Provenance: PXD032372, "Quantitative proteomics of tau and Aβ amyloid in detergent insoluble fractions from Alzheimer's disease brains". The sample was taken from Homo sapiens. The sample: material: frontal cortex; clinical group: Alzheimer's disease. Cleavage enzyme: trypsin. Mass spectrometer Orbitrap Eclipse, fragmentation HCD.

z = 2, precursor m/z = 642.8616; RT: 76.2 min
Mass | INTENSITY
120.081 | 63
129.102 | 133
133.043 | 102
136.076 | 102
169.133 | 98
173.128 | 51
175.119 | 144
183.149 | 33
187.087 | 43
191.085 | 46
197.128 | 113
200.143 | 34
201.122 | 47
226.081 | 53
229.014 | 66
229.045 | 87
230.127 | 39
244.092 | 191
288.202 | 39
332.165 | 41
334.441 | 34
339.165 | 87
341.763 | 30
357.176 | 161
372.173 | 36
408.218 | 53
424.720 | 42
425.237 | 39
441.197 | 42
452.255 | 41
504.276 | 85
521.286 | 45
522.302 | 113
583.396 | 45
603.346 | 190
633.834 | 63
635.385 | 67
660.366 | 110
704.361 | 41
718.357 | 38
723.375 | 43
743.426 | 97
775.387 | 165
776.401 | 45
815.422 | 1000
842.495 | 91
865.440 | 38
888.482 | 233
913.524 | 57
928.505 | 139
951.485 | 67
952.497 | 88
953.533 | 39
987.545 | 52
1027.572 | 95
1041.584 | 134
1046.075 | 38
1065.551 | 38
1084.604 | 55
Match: LSPVLDGVSELR - 99%
Chemical formula: C56H97N15O19 | Calculated monoisotopic mass: 1283.7085 Da | Precursor error: +0.1 ppm | Explained intensity: 22% | Cleavages seen: 9 of 11 | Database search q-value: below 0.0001 | Organism: Homo sapiens
Explained peaks: 173.128 is a2 | 175.119 is y1 | 201.122 is b2 | 288.202 is y2 | 425.237 is int PVLD | 504.276 is y4 | 603.346 is y5 | 660.366 is y6 | 775.387 is y7 | 888.482 is y8 | 987.545 is y9 | 1084.604 is y10